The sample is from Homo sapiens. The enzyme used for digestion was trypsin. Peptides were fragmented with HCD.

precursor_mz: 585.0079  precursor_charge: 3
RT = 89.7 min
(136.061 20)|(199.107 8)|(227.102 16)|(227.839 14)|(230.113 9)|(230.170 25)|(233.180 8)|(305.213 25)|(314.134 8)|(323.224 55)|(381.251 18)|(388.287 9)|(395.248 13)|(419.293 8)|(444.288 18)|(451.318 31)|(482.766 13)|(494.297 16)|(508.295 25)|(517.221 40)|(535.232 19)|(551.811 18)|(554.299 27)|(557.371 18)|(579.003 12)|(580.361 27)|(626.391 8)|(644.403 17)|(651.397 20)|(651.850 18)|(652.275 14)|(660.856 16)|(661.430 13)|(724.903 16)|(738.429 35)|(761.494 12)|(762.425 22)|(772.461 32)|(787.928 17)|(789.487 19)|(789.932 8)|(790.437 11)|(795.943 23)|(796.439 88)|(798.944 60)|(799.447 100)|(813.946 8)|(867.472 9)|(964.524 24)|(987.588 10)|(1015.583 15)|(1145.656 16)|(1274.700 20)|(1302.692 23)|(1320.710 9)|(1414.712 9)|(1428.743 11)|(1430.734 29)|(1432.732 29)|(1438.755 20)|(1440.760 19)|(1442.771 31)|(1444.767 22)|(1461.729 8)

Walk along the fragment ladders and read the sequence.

The 3+ precursor ion, m/z 585.0079, has neutral mass 1752.002 Da.

y-ion ladder, read starting at the C-terminus, from H2O plus a proton (19.018):
y1 451.318: +432.300 = K(+304.21)
y2 580.361: +129.043 = E
y3 651.397: +71.036 = A
y4 738.429: +87.032 = S
y5 867.472: +129.043 = E
y6 964.524: +97.052 = P
Delta (MH+ - last y): 788.49 = a gap, left open

With a proton (1.007) as the starting point, the b ladder from the N-terminus reads:
b ion 661.430: +660.423 = a gap, left open
b ion 789.487: +128.057 = Q
b ion 1015.583: +226.096 = possibly E + P (order not shown)
b ion 1302.692: +287.109 = possibly T + W (order not shown)
Step from the final b ion to the whole peptide (MH+ - H2O): 432.31 = K(+304.21)

Result: <gap 660.423>QPESAEK[TMTpro], incomplete where a mass is shown.

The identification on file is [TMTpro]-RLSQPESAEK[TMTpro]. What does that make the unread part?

Gap 660.423 -> [TMTpro]-RLS (660.424)
The whole peptide comes to 1752.003 Da, against 1752.002 measured.

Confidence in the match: 0.99
Peaks accounted for: 305.213: cleaved tag | 314.134: internal PES | 395.248: b4^2 | 451.318: y1 | 482.766: y6^2 | 508.295: b6^2 | 551.811: b7^2 | 557.371: b2-NH3 | 579.003: prec-H2O^3 | 580.361: y2 | 644.403: b3-NH3 | 651.397: y3 | 651.850: b9^2 | 661.430: b3 | 738.429: y4 | 761.494: a4 | 772.461: b4-NH3 | 789.487: b4 | 867.472: y5 | 964.524: y6 | 987.588: a6 | 1015.583: b6 | 1274.700: a9 | 1302.692: b9